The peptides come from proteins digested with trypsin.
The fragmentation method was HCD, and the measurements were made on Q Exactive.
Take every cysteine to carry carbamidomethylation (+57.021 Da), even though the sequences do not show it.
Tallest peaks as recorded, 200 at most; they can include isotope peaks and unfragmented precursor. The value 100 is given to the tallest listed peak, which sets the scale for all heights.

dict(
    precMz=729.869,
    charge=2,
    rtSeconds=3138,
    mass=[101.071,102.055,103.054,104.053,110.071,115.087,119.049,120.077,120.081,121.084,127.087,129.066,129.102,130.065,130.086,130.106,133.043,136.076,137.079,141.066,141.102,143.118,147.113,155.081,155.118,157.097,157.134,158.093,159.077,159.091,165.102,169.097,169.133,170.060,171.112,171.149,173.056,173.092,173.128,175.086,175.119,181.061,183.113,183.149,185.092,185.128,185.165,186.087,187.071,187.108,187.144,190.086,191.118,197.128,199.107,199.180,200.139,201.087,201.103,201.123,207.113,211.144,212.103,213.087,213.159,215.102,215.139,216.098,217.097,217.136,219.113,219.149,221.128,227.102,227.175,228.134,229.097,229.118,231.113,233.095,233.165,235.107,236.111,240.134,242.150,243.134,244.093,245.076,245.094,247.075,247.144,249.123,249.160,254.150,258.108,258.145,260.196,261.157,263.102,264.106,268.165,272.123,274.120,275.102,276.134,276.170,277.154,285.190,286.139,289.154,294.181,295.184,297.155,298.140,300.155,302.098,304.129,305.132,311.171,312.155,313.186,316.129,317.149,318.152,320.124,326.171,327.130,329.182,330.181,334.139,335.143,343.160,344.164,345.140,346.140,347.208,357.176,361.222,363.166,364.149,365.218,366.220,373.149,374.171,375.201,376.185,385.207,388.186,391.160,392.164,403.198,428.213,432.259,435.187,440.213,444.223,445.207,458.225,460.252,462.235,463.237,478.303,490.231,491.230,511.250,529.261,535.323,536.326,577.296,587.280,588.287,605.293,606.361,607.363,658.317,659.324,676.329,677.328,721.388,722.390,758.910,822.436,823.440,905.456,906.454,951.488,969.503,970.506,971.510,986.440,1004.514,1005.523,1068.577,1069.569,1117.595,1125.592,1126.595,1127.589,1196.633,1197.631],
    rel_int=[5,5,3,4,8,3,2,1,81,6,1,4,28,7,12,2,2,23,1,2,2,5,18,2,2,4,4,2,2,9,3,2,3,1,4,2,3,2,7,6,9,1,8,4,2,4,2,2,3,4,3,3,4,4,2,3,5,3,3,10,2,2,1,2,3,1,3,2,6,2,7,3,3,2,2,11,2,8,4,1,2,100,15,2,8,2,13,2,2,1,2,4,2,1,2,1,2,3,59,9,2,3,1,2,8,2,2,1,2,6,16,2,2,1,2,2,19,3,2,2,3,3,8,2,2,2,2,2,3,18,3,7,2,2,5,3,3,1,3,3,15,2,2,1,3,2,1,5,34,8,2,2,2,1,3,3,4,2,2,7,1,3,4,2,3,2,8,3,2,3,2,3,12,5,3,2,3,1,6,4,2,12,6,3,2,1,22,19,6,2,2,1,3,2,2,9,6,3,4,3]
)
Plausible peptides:
1. DFAGVFTDAGLAFK 99%
Elemental formula: C69H99N15O20
Calculated mass: 1457.7191 Da
Matched intensity: 65%
Order not shown by the fragments: D1-F2
Interpreted peaks:
ion	m/z
internal-AG-CO	101.071
imm F	120.081
imm F M+1	121.084
internal-AG	129.066
y1-H2O	129.102
y1-NH3	130.086
y1-H2O M+1	130.106
internal-GL-CO	143.118
y1	147.113
internal-GV	157.097
internal-LA-CO	157.134
internal-DA-CO	159.077
internal-GL	171.112
internal-LA	185.128
internal-DA	187.071
internal-FA-CO	191.118
internal-FA	219.113
internal-VF-CO	219.149
internal-FT-CO	221.128
internal-AGV	228.134
internal-FT-H2O	231.113
a2	235.107
a2 M+1	236.111
internal-AGL	242.150
internal-DAG	244.093
internal-DAG M+1	245.094
internal-VF	247.144
internal-FT	249.123
b2	263.102
b2 M+1	264.106
internal-FAG	276.134
y2-H2O	276.170
y2-NH3	277.154
y2	294.181
y2 M+1	295.184
internal-AGLA	313.186
b3-H2O	316.129
b3	334.139
b3 M+1	335.143
internal-TDAG	345.140
internal-FTD-H2O	346.140
y3-H2O	347.208
internal-DAGL	357.176
a4	363.166
internal-FTD	364.149
y3	365.218
y3 M+1	366.220
b4-H2O	373.149
internal-FAGV	375.201
b4	391.160
b4 M+1	392.164
internal-FTDA	435.187
a5	462.235
a5 M+1	463.237
y4	478.303
b5	490.231
b5 M+1	491.230
y5	535.323
y5 M+1	536.326
y6	606.361
y6 M+1	607.363
y7	721.388
y7 M+1	722.390
y8	822.436
y8 M+1	823.440
y9-H2O	951.488
y9	969.503
y9 M+1	970.506
y9 M+2	971.510
y10	1068.577
y11	1125.592
y11 M+1	1126.595
y11 M+2	1127.589
y12	1196.633
y12 M+1	1197.631